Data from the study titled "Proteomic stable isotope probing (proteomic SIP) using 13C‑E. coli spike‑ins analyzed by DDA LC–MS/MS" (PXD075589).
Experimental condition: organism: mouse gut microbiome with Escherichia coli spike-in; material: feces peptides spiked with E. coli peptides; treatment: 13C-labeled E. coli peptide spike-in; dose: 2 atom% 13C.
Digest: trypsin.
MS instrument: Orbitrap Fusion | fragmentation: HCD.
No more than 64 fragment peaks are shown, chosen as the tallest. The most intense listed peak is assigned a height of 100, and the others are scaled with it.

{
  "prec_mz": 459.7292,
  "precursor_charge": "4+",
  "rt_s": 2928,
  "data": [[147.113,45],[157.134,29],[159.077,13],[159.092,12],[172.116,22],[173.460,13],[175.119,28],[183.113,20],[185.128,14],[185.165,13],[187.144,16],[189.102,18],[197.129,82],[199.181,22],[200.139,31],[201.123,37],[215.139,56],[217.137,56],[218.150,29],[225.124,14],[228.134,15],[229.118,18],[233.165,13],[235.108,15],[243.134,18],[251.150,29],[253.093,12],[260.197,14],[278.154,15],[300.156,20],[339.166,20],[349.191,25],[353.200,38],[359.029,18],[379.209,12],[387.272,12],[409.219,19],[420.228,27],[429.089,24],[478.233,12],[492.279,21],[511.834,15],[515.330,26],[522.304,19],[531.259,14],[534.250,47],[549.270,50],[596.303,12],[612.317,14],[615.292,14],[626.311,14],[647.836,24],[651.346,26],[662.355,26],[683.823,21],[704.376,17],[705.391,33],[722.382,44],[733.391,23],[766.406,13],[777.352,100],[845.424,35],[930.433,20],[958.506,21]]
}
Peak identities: 147.113 y1 +K; 218.150 y2 +A; 349.191 y3 +M; 478.233 y4 +E; 615.292 y5 +H; 930.433 y8 +DTV; 534.250 y9++ +H; 626.311 y11++ +AI; 683.823 y12++ +D; 243.134 b2 +EL; 200.139 y2-H2O; 201.123 y2-NH3; 845.424 y15-NH3++; 225.124 b2-H2O; 339.166 b3-H2O; 215.139 a2; 300.156 internal-LDA
Proposed sequence: ELNLDAIHDTVHEMAK
Conf.: 99%
Mods: none
Chemical formula: C78H126N22O27S
Theoretical neutral mass: 1834.8883 Da
Mass error: -0.4 ppm
Matched intensity: 29%
Bond coverage: 10 of 15